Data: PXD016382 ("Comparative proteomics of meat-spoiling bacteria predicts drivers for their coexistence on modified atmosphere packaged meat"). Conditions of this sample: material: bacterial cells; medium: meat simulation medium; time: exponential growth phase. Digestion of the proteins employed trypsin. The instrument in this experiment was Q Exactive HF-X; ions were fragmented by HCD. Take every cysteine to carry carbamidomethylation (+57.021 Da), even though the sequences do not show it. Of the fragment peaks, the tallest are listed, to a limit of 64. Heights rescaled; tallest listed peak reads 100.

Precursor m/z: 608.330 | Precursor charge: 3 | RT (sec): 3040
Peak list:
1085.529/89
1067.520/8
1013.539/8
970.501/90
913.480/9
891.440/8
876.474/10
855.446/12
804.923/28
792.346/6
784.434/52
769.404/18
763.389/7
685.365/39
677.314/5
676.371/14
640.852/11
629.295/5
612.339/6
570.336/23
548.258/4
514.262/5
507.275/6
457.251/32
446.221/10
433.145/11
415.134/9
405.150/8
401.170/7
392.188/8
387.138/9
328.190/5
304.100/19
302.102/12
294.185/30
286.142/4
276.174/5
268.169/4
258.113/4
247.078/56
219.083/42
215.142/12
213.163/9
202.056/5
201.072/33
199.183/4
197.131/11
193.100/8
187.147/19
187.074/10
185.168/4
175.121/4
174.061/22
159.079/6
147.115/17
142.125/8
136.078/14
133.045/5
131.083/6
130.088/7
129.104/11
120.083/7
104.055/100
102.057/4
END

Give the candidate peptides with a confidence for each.
1. ITAGEAGPLHLEMNLTR, probability 99%

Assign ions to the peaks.
imm(M)	104.055
y15^2+	804.923
a2	187.147
y14^2+	769.404
y12^2+	676.371
y16^2+	855.446
b2	215.142
y11^2+	640.852
b2-H2O	197.131
y7	876.474
y8	1013.539
y6	763.389
y8^2+	507.275
y10^2+	612.339
y2	276.174
b3-H2O	268.169
y1	175.121
internal-AGE	258.113
imm(E)	102.057

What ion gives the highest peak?
m/z 104.055 is imm(M): the immonium ion of methionine.

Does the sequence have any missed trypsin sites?
No.

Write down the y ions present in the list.
y1, y2, y6, y7, y8, y10, y11, y12, y14, y15 and y16.